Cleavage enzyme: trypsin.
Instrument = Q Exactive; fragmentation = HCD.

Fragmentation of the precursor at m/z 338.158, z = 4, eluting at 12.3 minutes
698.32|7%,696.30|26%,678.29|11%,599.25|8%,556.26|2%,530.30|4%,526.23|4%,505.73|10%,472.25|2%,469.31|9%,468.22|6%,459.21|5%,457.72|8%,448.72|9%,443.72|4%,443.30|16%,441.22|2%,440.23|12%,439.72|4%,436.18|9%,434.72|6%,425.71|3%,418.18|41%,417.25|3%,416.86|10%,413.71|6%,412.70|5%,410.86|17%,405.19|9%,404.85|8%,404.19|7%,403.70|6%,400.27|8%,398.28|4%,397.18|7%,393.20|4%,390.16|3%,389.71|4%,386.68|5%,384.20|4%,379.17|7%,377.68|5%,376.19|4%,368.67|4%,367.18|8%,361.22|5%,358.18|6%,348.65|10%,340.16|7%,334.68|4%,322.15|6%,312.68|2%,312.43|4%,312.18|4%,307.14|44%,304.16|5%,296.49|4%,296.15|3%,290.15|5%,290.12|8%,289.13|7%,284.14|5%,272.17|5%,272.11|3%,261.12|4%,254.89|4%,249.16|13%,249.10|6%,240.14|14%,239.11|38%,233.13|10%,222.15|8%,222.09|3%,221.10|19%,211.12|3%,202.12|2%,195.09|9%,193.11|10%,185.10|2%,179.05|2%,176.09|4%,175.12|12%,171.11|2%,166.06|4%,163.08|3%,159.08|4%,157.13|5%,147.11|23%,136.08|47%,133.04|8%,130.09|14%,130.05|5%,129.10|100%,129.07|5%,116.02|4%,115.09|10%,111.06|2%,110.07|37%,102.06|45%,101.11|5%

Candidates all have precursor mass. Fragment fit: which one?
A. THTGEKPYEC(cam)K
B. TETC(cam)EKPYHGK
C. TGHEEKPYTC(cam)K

A

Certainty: 99%
Annotation:
101.11 K immonium
102.06 E immonium
110.07 H immonium
111.06 b2-H2O 2+
129.10 y1-H2O
130.09 y1-NH3
133.04 C(cam) immonium
136.08 Y immonium
147.11 y1
159.08 internal TG
211.12 a2
221.10 b2-H2O
233.13 internal PY-CO
239.11 b2
261.12 internal PY
289.13 y2-H2O
290.12 y2-NH3
307.14 y2
322.15 b3-H2O
340.16 b3
348.65 y5 2+
367.18 b7-H2O 2+
376.19 b7 2+
379.17 b4-H2O
390.16 internal PYE
397.18 b4
403.70 y6-H2O 2+
404.19 y6-NH3 2+
412.70 y6 2+
416.86 y10 3+
418.18 y3-H2O
436.18 y3
448.72 b8-H2O 2+
457.72 b8 2+
468.22 y7-H2O 2+
505.73 y8 2+
526.23 b5
556.26 y9 2+
599.25 y4
678.29 y5-H2O
696.30 y5